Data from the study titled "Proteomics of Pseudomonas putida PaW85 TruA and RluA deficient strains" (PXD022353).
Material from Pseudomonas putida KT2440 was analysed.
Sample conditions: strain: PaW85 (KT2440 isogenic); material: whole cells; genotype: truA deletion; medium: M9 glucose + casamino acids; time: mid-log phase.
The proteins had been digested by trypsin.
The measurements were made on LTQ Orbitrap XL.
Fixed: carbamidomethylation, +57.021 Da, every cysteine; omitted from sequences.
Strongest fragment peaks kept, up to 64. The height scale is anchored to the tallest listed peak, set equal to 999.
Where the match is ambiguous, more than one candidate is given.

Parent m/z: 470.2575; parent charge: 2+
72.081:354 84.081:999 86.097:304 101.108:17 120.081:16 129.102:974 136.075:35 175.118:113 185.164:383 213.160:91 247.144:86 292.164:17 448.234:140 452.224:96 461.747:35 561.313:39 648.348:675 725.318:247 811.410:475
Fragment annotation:
- y1, 175.118
- y4, 448.234
- y5, 561.313
- y6, 648.348
- y7, 811.410
- b2, 292.164
- a1, 101.108
- prec-NH3²⁺, 461.747
- immonium K-NH3, 84.081
- immonium L/I, 86.097
- immonium Y, 136.075
Interpretation: KYSIAMAR
Reliability: 99%
Other candidates: none found
Molecular formula: C41H70N12O11S
Error: -0.3 ppm
Explained intensity: 56%
Backbone bonds with an ion: 5 of 7
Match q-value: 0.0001
Source protein: Peptidyl-prolyl cis-trans isomerase (ppiB, Q88IU6)
Taxon: Pseudomonas putida
Residues the ladder does not order: A5-A7